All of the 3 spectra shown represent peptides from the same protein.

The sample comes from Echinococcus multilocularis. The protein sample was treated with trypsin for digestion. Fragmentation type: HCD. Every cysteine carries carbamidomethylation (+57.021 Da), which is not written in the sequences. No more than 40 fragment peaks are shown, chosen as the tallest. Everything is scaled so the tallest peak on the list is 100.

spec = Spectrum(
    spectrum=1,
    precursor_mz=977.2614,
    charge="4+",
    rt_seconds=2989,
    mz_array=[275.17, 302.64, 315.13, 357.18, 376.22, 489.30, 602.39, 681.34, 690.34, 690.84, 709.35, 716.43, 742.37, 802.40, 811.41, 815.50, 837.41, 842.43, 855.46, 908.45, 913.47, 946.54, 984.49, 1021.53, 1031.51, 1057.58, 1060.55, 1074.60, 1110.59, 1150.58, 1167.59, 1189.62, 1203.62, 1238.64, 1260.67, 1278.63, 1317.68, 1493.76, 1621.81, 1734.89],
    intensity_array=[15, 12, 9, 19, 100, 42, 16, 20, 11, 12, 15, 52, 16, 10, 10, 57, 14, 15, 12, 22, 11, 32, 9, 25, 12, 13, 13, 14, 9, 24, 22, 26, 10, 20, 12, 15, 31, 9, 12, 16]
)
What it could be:
1. LSEELHQALEQTIELKEQVDAALGADQMVNILTQK - 99%
Fragment assignments:
275.17,y2
315.13,int(ADQ)
357.18,int(EQV)
376.22,y3
489.30,y4
602.39,y5
681.34,b12-H2O(2+)
690.34,b12(2+)
690.84,b12(2+) 13C
709.35,b6
716.43,y6
802.40,b21(3+)
811.41,b14(2+)
815.50,y7
837.41,b7
908.45,b8
946.54,y8
1021.53,b9
1057.58,y9-NH3
1060.55,b18(2+)
1074.60,y9
1150.58,b10
1167.59,b20(2+)
1189.62,y10
1238.64,b22(2+)
1260.67,y11
1278.63,b11
1317.68,y12
1621.81,b14
1734.89,b15

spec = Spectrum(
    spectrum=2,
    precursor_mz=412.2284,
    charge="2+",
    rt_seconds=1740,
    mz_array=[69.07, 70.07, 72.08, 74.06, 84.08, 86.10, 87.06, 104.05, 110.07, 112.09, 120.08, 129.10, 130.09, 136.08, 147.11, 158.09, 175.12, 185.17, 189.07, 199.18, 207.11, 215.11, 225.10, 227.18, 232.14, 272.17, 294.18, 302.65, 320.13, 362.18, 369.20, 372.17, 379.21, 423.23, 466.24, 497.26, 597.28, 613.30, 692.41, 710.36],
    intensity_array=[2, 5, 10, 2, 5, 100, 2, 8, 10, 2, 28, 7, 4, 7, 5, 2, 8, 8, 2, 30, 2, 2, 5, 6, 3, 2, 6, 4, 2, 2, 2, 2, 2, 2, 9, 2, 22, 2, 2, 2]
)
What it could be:
1. MGLVTFR - 95%
Fragment assignments:
72.08,Imm-V
74.06,Imm-T
86.10,Imm-L/I
104.05,Imm-M
112.09,Imm-R-NH3
120.08,Imm-F
158.09,y1-NH3
175.12,y1
189.07,b2
423.23,y3
692.41,y6

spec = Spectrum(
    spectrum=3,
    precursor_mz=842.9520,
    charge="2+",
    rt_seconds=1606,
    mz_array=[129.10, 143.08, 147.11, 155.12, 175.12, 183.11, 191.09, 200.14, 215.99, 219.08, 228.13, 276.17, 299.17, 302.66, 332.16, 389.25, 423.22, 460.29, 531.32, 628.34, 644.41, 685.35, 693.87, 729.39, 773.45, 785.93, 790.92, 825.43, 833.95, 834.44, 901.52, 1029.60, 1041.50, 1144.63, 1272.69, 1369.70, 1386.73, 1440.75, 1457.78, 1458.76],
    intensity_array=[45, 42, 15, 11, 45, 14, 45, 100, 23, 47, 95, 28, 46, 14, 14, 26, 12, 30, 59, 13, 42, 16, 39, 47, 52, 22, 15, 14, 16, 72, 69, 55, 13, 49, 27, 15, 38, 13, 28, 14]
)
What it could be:
1. NLANQDKQEIAALTR - 99%
Fragment assignments:
143.08,int(AA)
175.12,y1
200.14,a2
228.13,b2
276.17,y2
299.17,b3
389.25,y3
460.29,y4
531.32,y5
628.34,y11-NH3(2+)
644.41,y6
685.35,y12-NH3(2+)
693.87,y12(2+)
729.39,y13(2+)
773.45,y7
785.93,y14(2+)
833.95,precursor-H2O(2+)
834.44,precursor-NH3(2+)
901.52,y8
1029.60,y9
1041.50,b9
1144.63,y10
1272.69,y11
1369.70,y12-NH3
1386.73,y12
1440.75,y13-NH3
1457.78,y13

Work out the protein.
Dynactin subunit 1 (EmuJ_001179500, A0A068XU45).

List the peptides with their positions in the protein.
MGLVTFR (401-407), NLANQDKQEIAALTR (408-422), LSEELHQALEQTIELKEQVDAALGADQMVNILTQK (441-475).

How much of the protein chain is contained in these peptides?
57 out of 1407 residues (4%).